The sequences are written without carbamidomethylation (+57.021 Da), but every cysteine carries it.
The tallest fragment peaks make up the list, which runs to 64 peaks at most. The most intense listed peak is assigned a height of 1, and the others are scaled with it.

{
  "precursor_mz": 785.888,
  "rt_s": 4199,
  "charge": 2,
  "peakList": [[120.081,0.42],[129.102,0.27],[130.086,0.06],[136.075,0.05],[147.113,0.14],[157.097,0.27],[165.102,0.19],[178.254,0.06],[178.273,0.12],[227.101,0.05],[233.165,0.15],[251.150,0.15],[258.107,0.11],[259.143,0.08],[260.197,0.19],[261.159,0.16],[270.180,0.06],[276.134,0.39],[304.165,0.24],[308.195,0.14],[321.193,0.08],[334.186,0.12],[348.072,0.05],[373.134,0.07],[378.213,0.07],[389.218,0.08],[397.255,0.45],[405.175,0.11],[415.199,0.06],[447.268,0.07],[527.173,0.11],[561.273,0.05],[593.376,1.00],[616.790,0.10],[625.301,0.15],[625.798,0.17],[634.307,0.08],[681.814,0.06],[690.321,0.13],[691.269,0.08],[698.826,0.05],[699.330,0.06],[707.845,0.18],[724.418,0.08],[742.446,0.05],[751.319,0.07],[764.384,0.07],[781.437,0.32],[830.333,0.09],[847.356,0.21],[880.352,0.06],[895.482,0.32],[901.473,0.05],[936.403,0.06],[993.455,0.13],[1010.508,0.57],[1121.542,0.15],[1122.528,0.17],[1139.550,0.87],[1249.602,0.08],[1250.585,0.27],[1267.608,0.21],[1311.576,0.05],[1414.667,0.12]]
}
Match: (carb)-LFQEDNGMPVHLK [0.75]; or none of these [0.25]
Precursor neutral mass: 1569.761 Da
Ions assigned: 147.113 y1, 260.197 y2, 397.255 y3, 593.376 y5, 724.418 y6, 781.437 y7, 895.482 y8, 1010.508 y9, 1139.550 y10, 1267.608 y11, 634.307 y11^2, 1414.667 y12, 707.845 y12^2, 157.097 b1, 304.165 b2, 847.356 b7, 1311.576 b11, 130.086 y1-NH3, 1121.542 y10-H2O, 1122.528 y10-NH3, 1249.602 y11-H2O, 1250.585 y11-NH3, 625.301 y11-H2O^2, 625.798 y11-NH3^2, 699.330 y12-NH3^2, 415.199 b3-NH3, 830.333 b7-NH3, 129.102 a1, 251.150 int HL, 258.107 int QE, 276.134 int FQ, 334.186 int PVH, 373.134 int QED, 405.175 int FQE, 447.268 int PVHL, 120.081 imm F

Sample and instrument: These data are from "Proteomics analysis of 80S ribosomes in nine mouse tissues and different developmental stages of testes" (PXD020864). This sample is of Mus musculus origin. Sample conditions: material: kidney; time: adult; extract: 80S ribosome (monosome) proteins. Peptides were generated by digestion with trypsin. Setup: Orbitrap Fusion Lumos, HCD.